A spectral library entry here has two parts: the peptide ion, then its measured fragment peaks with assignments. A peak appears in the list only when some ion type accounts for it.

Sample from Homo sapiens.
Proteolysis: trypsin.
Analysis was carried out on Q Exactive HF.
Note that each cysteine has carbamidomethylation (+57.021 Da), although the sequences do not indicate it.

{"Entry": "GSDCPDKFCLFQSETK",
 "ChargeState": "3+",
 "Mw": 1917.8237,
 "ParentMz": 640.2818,
 "ions": {"133.0433": [53, "imm(C(cam))"], "145.0607": [27, "b2+"], "147.1127": [58, "y1+"], "213.0877": [15, "PD internal"], "216.0985": [46, "QS internal"], "242.0774": [55, "b3-H2O+"], "244.1311": [11, "DK internal"], "248.1604": [74, "y2+"], "260.0881": [21, "b3+"], "276.0636": [32, "DC internal"], "341.1817": [38, "PDK internal"], "359.1911": [13, "y3-H2O+"], "363.0973": [11, "SDC internal"], "420.1158": [14, "b4+"], "464.2353": [60, "y4+"], "488.2515": [24, "PDKF internal"], "575.2688": [25, "y5-NH3+"], "592.2914": [53, "y5+"], "644.3219": [10, "y10++"], "648.2785": [22, "PDKFC internal"], "739.3652": [100, "y6+"], "741.8601": [11, "y12-NH3++"], "750.3585": [47, "y12++"], "852.4498": [53, "y7+"], "907.3589": [15, "b8+"], "1012.4739": [36, "y8+"], "1159.5481": [25, "y9+"]}}
P(correct): 99%